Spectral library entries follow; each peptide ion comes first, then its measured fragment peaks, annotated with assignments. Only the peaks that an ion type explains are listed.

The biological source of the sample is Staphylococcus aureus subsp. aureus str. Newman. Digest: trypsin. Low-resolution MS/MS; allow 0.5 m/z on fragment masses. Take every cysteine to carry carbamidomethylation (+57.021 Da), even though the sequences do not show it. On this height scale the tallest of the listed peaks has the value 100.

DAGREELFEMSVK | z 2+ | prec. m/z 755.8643
333.23 3 y3
383.30 2 b4-17
464.32 12 y4
529.24 2 b5
593.44 3 y5
658.43 6 b6
663.06 5 y11^2+
698.57 100 y12^2+
740.39 9 y6
746.82 17 precursor-18^2+
771.46 7 b7
853.63 7 y7
918.57 17 b8
1047.61 31 b9
1048.61 8 b9 isotope
1111.76 4 y9
1178.66 9 b10
1179.75 4 b10 isotope
1247.72 10 b11-18
1249.67 3 y10-18
1265.66 12 b11
1266.69 3 b11 isotope
1364.76 14 b12
1365.74 4 b12 isotope
Assignment confidence: 0.99

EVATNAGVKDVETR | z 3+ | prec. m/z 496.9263
211.17 5 b2-18
212.09 18 b2-17
282.12 5 b3-18
383.16 16 b4-18
405.31 18 y3
420.96 79 y12^3+
479.15 35 y9-18^2+ or y9-17^2+
487.74 100 y9^2+
533.96 19 b11-18^2+
544.90 85 y10^2+
595.38 74 y11^2+
619.24 8 y5
630.97 88 y12^2+
747.39 13 y6
846.48 5 y7
847.54 3 y7 isotope
Assignment confidence: 0.99